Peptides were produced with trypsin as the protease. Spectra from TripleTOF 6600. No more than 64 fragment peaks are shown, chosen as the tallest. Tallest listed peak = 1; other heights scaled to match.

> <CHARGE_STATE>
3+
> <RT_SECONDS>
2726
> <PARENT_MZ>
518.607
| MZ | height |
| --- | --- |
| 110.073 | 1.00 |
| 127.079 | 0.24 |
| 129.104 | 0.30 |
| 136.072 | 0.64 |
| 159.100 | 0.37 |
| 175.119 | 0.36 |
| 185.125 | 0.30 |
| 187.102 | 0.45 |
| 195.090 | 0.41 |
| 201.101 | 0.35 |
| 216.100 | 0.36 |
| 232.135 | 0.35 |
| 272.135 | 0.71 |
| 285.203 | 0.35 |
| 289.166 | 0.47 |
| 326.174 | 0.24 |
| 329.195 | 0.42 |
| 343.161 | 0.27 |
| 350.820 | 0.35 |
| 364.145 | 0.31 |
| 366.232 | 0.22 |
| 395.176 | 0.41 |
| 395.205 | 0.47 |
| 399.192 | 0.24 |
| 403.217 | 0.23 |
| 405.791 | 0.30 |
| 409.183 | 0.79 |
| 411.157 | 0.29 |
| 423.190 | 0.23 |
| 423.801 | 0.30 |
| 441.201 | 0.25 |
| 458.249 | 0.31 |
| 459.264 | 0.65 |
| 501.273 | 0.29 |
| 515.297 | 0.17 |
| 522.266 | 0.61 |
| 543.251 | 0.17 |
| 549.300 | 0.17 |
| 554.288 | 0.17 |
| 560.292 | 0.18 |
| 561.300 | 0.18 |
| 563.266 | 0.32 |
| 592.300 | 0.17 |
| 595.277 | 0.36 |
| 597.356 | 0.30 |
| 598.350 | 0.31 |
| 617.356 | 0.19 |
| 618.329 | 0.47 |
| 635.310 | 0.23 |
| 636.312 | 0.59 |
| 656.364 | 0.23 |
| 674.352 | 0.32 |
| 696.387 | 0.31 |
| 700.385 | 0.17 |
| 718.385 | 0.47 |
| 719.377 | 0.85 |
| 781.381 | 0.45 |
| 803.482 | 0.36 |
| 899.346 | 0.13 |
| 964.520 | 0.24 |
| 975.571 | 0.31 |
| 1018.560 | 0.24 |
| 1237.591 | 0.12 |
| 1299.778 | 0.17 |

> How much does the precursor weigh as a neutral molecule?
Applying (m/z − 1.00728) × 3 yields 1552.799 Da.

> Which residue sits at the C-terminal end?
The residue is arginine (R).

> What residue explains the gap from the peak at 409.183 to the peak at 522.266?
The separation is 113.083, consistent with leucine or isoleucine (L/I) at residue mass 113.084.

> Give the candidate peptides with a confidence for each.
HGVDLNTVTGTGIGGR 99%

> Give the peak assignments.
175.119 is y1, 289.166 is y3, 459.264 is y5, 718.385 is y8, 195.090 is b2, 409.183 is b4, 522.266 is b5, 636.312 is b6, 272.135 is y3-NH3, 700.385 is y8-H2O, 216.100 is int GTG, 343.161 is int DLN, 110.073 is H immonium

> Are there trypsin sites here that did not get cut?
Count: 0.

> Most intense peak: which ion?
The annotation at m/z 110.073 is H immonium, which stands for the immonium ion of histidine.